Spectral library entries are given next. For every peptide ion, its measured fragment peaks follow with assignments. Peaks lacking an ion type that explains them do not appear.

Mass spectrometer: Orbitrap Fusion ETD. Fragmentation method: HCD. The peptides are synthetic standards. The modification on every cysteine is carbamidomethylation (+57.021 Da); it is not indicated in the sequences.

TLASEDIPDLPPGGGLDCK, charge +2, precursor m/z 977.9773
187.144  10 a2
213.086  3 PD internal
215.138  13 b2
268.165  1 b3-H2O
286.176  8 b3
307.142  4 y2
326.170  4 DIP internal
332.108  11 SED internal
355.197  3 b4-H2O
373.206  4 b4
403.145  17 ASED internal
422.167  2 y3
484.238  4 b5-H2O
502.244  1 b5
592.274  2 y5
599.268  16 b6-H2O
617.277  22 b6
649.299  4 y6
702.363  4 a7
706.320  8 y7
712.349  9 b7-H2O
730.361  7 b7
803.372  18 y8
882.416  6 y9-H2O
900.423  100 y9
942.432  5 b9
1013.509  22 y10
1055.512  1 b10
1128.541  4 y11
1207.562  5 y12-H2O
1225.588  81 y12
1338.675  3 y13
1453.678  3 y14
Probability correct: 0.99

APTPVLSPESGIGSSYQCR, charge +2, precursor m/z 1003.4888
141.102  8 a2
169.097  13 b2
169.133  17 PV-CO internal
175.118  3 y1
181.097  2 PT-H2O internal
197.128  25 PV internal
199.108  10 PT internal
201.123  2 LS internal
227.103  2 PE internal
252.134  2 b3-H2O
270.145  17 b3
280.165  8 TPV-H2O internal
298.176  5 TPV internal
310.212  19 PVL internal
314.136  2 SPE internal
395.228  11 PTPV internal
397.244  13 PVLS internal
411.262  2 TPVL internal
438.270  9 a5
463.210  2 y3
466.266  13 b5
508.317  2 PTPVL internal
551.354  7 a6
561.342  2 b6-H2O
579.352  11 b6
626.277  2 y4
638.383  2 a7
648.374  10 b7-H2O
666.390  5 b7
670.800  11 y12 2+
713.300  3 y5
714.315  5 y13 2+
761.854  2 y14-H2O 2+
800.337  3 y6
857.354  19 y7
859.907  2 y16-H2O 2+
868.917  40 y16 2+
910.439  9 y17-H2O 2+
967.965  5 y18 2+
970.428  2 y8
994.473  7 prec-H2O 2+
1027.456  13 y9
1114.495  18 y10
1243.536  3 y11
1322.597  2 y12-H2O
1340.588  100 y12
1409.611  2 y13-H2O
1427.621  67 y13
1540.700  25 y14
1736.835  7 y16
Probability correct: 0.99

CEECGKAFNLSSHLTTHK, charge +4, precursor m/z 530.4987
110.071  42 imm H
120.081  19 imm F
129.102  38 y1-H2O
130.087  10 y1-NH3
133.043  26 a1
147.113  21 y1
186.123  8 GK internal
262.086  31 a2
266.159  7 y2-H2O
284.171  8 y2
290.080  32 b2
368.707  12 y6 2+
412.220  8 y7 2+
419.123  12 b3
455.740  13 y8 2+
468.255  7 y4-H2O
486.267  19 y4
507.542  8 b13 3+
512.282  17 y9 2+
514.279  19 y14 3+
525.995  69 prec-H2O 4+
526.245  100 prec-NH3 4+
560.295  7 y10-H2O 2+
560.792  8 y10-NH3 2+
567.623  22 y15 3+
567.957  27 y15 3+ isotope
569.302  19 y10 2+
610.636  35 y16 3+
633.828  7 y11-H2O 2+
642.838  15 y11 2+
643.330  7 y11 2+ isotope
653.650  21 y17 3+
669.347  7 y12-H2O 2+
669.848  7 y12-NH3 2+
678.361  25 y12 2+
736.400  7 y6
770.908  8 y14 2+
823.445  11 y7
910.473  13 y8
Probability correct: 0.99